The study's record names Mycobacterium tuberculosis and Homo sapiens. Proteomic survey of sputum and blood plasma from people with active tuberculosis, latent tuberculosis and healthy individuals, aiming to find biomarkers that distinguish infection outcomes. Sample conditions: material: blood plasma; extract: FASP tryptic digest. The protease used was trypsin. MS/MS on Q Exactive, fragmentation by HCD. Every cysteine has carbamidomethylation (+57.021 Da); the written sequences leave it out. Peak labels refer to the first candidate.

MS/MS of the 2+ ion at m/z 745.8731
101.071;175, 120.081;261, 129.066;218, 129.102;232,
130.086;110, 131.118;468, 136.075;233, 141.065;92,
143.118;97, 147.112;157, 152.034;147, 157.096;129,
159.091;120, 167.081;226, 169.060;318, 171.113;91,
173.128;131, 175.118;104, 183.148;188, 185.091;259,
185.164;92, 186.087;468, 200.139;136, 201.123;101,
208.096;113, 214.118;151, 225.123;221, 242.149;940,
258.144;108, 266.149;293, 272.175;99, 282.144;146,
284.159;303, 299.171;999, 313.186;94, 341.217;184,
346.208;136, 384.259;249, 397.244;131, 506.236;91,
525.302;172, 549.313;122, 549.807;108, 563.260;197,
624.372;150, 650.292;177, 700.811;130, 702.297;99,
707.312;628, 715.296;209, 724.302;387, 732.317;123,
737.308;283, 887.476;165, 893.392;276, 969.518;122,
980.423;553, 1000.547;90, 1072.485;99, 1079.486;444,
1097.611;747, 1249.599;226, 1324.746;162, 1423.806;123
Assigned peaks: imm Q = 101.071, y1-H2O+ = 129.102, y1-NH3+ = 130.086, y1+ = 147.112, imm W = 159.091, b2-NH3+ = 225.123, b2+ = 242.149, y2-NH3+ = 258.144, b3-NH3+ = 282.144, b3+ = 299.171, y3+ = 346.208, y4+ = 506.236, y5+ = 563.260, y6+ = 650.292, y7+ = 707.312, y8+ = 893.392, y9+ = 980.423, y10+ = 1079.486, y12+ = 1249.599
Peptide: LQGIVSWGSGCAQK
Assignment confidence: 0.99
Chemical formula: C64H103N19O20S; Calculated monoisotopic mass: 1489.7347 Da; Protein: Serine protease 1 (PRSS1, P00760); Position in protein: 210-223; Organism: Bos taurus